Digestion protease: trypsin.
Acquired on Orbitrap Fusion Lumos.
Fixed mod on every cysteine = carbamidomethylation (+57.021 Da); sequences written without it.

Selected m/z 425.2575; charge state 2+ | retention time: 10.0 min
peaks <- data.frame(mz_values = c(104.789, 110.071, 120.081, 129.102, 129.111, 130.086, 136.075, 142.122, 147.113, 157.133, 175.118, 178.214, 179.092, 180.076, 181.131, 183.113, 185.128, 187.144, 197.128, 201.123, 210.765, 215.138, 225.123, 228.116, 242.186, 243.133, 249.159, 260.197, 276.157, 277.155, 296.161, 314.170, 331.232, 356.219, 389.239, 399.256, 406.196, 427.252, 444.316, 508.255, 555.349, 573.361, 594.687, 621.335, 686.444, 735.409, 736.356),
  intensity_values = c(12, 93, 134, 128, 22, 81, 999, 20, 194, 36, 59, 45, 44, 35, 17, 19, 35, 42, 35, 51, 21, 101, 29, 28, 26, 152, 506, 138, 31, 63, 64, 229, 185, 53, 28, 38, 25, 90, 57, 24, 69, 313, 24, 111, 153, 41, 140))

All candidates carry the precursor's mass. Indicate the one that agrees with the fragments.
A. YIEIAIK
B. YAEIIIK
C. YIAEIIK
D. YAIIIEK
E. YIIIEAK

A. Matched b and y ions per candidate: 8 for A, 3 for B, 5 for C, 4 for D and 4 for E.

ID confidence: near certain, 99%
Identified fragments: y1-H2O (129.102), y1-NH3 (130.086), immonium Y (136.075), y1 (147.113), int IA-CO (157.133), int IA (185.128), int IE-CO (215.138), int IE-H2O (225.123), y2-H2O (242.186), int IE (243.133), a2 (249.159), y2 (260.197), b2 (277.155), int EIA-H2O (296.161), int EIA (314.170), y3 (331.232), int IEI (356.219), b3 (406.196), int IEIA (427.252), y4 (444.316), y5-H2O (555.349), y5 (573.361), y6 (686.444)